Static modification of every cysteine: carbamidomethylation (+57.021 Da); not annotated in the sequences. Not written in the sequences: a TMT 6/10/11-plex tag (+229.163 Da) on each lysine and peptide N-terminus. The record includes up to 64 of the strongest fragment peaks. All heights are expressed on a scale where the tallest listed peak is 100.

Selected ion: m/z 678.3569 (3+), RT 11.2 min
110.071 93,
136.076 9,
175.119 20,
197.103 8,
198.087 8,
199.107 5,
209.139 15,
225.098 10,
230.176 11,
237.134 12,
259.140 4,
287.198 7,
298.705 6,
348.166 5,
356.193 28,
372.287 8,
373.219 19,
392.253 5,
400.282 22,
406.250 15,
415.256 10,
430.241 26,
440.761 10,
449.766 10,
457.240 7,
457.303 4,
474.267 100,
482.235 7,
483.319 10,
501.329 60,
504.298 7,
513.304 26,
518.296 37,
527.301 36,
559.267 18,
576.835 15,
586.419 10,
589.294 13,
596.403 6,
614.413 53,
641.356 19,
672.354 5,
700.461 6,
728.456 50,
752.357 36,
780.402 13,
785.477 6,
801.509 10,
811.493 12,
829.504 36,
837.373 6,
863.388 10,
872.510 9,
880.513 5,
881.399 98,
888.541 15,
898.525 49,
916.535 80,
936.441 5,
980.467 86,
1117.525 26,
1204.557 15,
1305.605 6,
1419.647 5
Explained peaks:
* 175.119 = y1 +R
* 373.219 = y3 +PT
* 474.267 = y4 +T
* 589.294 = y5 +D
* 752.357 = y6 +Y
* 881.399 = y7 +E
* 980.467 = y8 +V
* 1117.525 = y9 +H
* 559.267 = y9++
* 1204.557 = y10 +S
* 1305.605 = y11 +T
* 1419.647 = y12 +N
* 614.413 = b4
* 728.456 = b5 +N
* 829.504 = b6 +T
* 916.535 = b7 +S
* 527.301 = b8++ +H
* 576.835 = b9++ +V
* 641.356 = b10++ +E
* 780.402 = b12++ +YD
* 259.140 = y2-NH3
* 356.193 = y3-NH3
* 457.240 = y4-NH3
* 863.388 = y7-H2O
* 596.403 = b4-H2O
* 811.493 = b6-H2O
* 898.525 = b7-H2O
* 518.296 = b8-H2O++
* 888.541 = a7
* 672.354 = precursor-H2O+++
* 197.103 = internal-SH-CO
* 199.107 = internal-TP
* 209.139 = internal-HV-CO
* 225.098 = internal-SH
* 237.134 = internal-HV
* 110.071 = immonium H
* 136.076 = immonium Y
Leading candidate: GITINTSHVEYDTPTR
Match confidence: confident
Alternatives: none found
Elemental formula: C85[13C]4H142N23[15N]O30
Calculated monoisotopic mass: 2032.0428 Da
Mass error: +3.0 ppm
Matched intensity: 77%
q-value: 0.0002
Protein: Elongation factor Tu (tufA, P0A6N3)
Order not shown by the fragments: G1-I4, P14-T15

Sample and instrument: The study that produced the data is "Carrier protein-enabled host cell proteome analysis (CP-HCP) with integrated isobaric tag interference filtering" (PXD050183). The biological material was derived from Escherichia coli. Conditions of this sample: strain: DH5-alpha; material: cell lysate digest; medium: LB broth. Proteins were proteolysed with trypsin. Setup: Orbitrap Fusion, HCD.